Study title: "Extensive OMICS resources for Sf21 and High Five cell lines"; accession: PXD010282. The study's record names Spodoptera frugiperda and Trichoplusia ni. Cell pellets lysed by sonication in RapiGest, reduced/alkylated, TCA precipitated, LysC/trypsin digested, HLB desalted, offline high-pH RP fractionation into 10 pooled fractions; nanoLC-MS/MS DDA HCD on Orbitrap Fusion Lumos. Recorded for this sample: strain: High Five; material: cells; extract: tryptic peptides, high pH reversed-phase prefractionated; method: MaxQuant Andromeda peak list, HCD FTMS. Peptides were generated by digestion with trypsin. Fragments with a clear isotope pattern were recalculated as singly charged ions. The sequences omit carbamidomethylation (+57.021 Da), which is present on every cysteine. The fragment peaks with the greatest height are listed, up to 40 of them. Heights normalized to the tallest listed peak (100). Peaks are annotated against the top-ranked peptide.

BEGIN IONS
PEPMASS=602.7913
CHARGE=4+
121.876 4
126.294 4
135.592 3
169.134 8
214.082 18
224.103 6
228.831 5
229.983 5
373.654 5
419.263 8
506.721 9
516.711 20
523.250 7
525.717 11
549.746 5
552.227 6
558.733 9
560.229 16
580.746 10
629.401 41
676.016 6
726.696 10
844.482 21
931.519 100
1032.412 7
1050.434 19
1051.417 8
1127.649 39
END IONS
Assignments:
214.082,b3-H2O
419.263,y4
629.401,y6
844.482,y9
931.519,y10
1127.649,y12
Leading candidate: GSSPGGQHNEGDGTPVSGSAPLGSKK (0.60); or none of these (0.40)
Neutral mass: 2407.136 Da